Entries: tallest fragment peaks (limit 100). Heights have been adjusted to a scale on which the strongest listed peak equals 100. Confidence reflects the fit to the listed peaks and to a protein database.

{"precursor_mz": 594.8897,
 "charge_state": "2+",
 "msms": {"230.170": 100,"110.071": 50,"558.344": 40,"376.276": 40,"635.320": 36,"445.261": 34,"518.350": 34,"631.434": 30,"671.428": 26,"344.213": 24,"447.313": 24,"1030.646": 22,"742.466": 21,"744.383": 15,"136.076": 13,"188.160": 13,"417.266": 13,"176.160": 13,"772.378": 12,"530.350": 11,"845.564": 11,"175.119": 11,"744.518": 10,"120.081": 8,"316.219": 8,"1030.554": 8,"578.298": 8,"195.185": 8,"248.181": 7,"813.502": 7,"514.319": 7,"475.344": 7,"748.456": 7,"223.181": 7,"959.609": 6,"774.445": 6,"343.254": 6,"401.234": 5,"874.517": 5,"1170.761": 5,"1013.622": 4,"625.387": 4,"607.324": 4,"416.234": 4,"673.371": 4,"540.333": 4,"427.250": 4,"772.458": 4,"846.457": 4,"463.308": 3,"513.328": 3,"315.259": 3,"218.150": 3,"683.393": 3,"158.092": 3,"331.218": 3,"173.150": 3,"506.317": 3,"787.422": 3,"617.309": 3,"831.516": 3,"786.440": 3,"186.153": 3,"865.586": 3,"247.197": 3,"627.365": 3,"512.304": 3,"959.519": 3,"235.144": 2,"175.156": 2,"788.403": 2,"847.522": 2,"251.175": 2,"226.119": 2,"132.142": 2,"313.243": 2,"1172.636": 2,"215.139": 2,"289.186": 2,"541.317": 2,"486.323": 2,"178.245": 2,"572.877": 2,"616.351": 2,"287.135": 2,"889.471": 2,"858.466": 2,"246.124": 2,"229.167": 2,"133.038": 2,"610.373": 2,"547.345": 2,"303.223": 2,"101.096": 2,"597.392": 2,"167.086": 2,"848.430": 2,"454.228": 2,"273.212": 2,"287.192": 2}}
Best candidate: [TMT6plex]-NTLLAAK[TMT6plex]
How sure: 0.50
Competing matches: [TMT6plex]-NTIIAAK[TMT6plex], probability 0.50
Observed mass: 1187.765 Da
Peak labels, taking the likeliest candidate:
ion	m/z
intact tag	230.170
y4^2	316.219
b1	344.213
y1	376.276
a2	417.266
b2-18	427.250
b2	445.261
y2	447.313
y3	518.350
a3	530.350
b3-18	540.333
b3-17	541.317
b3	558.344
y4	631.434
b4	671.428
b5	742.466
y5	744.518
b6	813.502
y6	845.564

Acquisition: Sample from Homo sapiens. Peptides were generated by digestion with trypsin. Acquired on Q Exactive.